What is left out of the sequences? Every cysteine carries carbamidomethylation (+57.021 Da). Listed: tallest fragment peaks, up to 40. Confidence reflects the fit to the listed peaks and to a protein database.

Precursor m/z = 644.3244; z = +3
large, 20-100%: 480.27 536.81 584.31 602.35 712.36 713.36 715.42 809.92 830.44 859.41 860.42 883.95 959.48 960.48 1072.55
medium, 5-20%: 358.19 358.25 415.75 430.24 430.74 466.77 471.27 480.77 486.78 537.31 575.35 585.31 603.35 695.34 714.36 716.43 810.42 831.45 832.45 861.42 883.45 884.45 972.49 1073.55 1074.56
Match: SRASSIIDELFQDRFF
Posterior probability: 99%
PTMs: none
Formula: C87H131N23O27
Share of listed intensity explained: 82%
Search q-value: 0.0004
Observed mass: 1929.951 Da
Order not fixed by the main ion series: S1-I6, D13-R14
Explained peaks: b7++ = 358.19, b8++ = 415.75, y6++ = 430.24, b9++ = 480.27, y7++ = 486.78, b10++ = 536.81, y4 = 584.31, b6 = 602.35, b6 M+1 = 603.35, y5-NH3 = 695.34, y5 = 712.36, y5 M+1 = 713.36, b7 = 715.42, b7 M+1 = 716.43, b14++ = 809.92, b8 = 830.44, b8 M+1 = 831.45, y6 = 859.41, y6 M+1 = 860.42, b15++ = 883.45, b9 = 959.48, b9 M+1 = 960.48, y7 = 972.49, b10 = 1072.55, b10 M+1 = 1073.55

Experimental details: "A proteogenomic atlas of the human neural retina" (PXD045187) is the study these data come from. The sample derives from Homo sapiens. Sample details: material: neural retina; clinical group: healthy (no visual impairment). The sample was digested using chymotrypsin. The mass spectrometer was timsTOF Pro 2. Fragment m/z values are accurate only to about 0.5.